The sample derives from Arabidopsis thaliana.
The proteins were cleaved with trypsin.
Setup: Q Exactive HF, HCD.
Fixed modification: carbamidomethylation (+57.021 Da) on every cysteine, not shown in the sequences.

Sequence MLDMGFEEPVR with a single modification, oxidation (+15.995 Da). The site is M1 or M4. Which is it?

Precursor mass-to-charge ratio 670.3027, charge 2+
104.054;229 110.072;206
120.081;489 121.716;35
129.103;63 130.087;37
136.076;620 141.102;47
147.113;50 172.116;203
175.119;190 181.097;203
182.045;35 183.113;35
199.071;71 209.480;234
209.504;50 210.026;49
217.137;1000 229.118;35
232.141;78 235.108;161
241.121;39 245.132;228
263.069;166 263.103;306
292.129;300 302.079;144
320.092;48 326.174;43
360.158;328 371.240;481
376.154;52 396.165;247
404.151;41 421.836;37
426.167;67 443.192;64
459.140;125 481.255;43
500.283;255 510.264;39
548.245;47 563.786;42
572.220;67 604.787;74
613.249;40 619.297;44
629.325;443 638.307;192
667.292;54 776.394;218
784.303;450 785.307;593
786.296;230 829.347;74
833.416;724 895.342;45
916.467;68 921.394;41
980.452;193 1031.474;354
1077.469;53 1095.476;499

ion(s): b2 at 245.132, b3 at 360.158 and y9 at 1095.476 | fits: M4 | does not fit: M1. The site turns out to be M4: MLDM[Oxidation]GFEEPVR.

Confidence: 99%
Fragment ions: M immonium at 104.054 | F immonium at 120.081 | y1 at 175.119 | a2 at 217.137 | LD internal at 229.118 | b2 at 245.132 | DM[Oxidation] internal at 263.069 | DM[Oxidation]G internal at 320.092 | EPV internal at 326.174 | b3 at 360.158 | y3 at 371.240 | LDM[Oxidation] internal at 376.154 | y4 at 500.283 | y9(2+) at 548.245 | y10(2+) at 604.787 | y5 at 629.325 | p-CH4SO(2+) at 638.307 | y6 at 776.394 | y7 at 833.416 | y8 at 980.452 | y9-CH4SO at 1031.474 | y9-H2O at 1077.469 | y9 at 1095.476